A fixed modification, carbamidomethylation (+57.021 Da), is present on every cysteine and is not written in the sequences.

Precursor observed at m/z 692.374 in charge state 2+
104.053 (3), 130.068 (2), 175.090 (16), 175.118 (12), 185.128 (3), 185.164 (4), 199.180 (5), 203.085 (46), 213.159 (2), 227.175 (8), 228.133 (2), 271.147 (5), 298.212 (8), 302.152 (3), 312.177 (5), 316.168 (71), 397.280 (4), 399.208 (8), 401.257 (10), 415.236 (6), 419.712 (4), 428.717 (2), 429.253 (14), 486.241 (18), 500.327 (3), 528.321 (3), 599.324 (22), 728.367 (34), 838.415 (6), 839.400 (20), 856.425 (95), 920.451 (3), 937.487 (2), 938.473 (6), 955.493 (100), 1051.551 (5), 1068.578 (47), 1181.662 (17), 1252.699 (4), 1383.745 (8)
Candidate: MALLVQELSSHR [0.99]
Mods: none
Molecular formula: C59H102N18O18S
Calculated mass: 1382.7340 Da
Explained peaks: 104.053 immonium M; 175.090 a2; 175.118 y1; 185.128 int. AL; 185.164 int. LV-CO; 199.180 int. LL-CO; 203.085 b2; 213.159 int. LV; 227.175 int. LL; 228.133 int. VQ; 298.212 int. ALL; 312.177 y2; 316.168 b3; 397.280 int. ALLV; 399.208 y3; 401.257 a4; 419.712 y7-H2O++; 428.717 y7++; 429.253 b4; 486.241 y4; 500.327 a5; 528.321 b5; 599.324 y5; 728.367 y6; 838.415 y7-H2O; 839.400 y7-NH3; 856.425 y7; 937.487 y8-H2O; 938.473 y8-NH3; 955.493 y8; 1051.551 y9-NH3; 1068.578 y9; 1181.662 y10; 1252.699 y11; 1383.745 p

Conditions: Proteolysis was carried out with trypsin. Which instrument? Orbitrap Fusion Lumos.